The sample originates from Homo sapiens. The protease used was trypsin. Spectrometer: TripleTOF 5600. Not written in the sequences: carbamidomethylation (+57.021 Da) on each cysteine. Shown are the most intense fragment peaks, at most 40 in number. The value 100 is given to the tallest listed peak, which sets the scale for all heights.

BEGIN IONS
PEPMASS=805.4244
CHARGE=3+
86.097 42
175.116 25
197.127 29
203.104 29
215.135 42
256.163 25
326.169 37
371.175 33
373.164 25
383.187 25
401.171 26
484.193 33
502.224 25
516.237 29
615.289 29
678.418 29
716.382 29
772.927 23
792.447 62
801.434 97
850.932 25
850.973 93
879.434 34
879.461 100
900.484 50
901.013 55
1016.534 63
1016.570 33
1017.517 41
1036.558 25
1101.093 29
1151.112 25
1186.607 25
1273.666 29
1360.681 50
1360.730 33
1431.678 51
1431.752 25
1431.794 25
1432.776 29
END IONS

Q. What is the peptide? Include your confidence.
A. {"ITEGDVVVGIASSGLHSNGFSLVR": 0.99}

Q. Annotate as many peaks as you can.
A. y1 (175.116); y7 (792.447); y8 (879.461); y9 (1016.534); y12 (1273.666); y13 (1360.681); y14 (1431.752); y14^2 (716.382); y15^2 (772.927); y16^2 (801.434); y17^2 (850.973); y18^2 (900.484); y23^2 (1151.112); b2 (215.135); b5 (516.237); b6 (615.289); b2-18 (197.127); b3-18 (326.169); b4-18 (383.187); b11-18 (1036.558); int. EGDV (401.171); immonium L/I (86.097)

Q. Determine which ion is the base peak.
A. m/z: 879.461 | Ion: y8 | Description: the last 8 residues (SNGFSLVR), charge 1+